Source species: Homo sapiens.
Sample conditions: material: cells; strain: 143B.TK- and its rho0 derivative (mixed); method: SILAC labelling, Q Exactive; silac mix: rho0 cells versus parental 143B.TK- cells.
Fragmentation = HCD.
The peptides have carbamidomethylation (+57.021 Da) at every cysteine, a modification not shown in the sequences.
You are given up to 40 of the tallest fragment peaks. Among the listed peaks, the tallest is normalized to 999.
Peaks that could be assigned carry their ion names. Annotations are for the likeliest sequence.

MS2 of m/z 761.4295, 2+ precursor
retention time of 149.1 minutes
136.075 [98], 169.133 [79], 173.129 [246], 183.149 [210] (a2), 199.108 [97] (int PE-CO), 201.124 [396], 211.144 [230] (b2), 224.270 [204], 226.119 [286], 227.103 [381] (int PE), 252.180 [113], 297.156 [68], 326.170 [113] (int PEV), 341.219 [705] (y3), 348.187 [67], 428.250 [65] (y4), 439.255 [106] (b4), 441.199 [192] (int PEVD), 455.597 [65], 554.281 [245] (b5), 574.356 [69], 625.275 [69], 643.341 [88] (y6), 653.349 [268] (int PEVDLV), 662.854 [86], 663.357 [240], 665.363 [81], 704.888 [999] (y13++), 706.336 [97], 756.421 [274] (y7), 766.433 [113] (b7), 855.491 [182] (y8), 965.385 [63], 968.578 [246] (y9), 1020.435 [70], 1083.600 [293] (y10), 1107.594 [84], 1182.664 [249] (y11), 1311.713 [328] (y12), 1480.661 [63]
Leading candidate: IPEVDLVIQSSPPK (99%)
Mods: none
Elemental formula: C69H116N16O22
Precursor error: -0.4 ppm
Protein: Nucleolar RNA helicase 2 (DDX21, Q9NR30)
Position in protein: 503-516
Precursor neutral mass: 1520.844 Da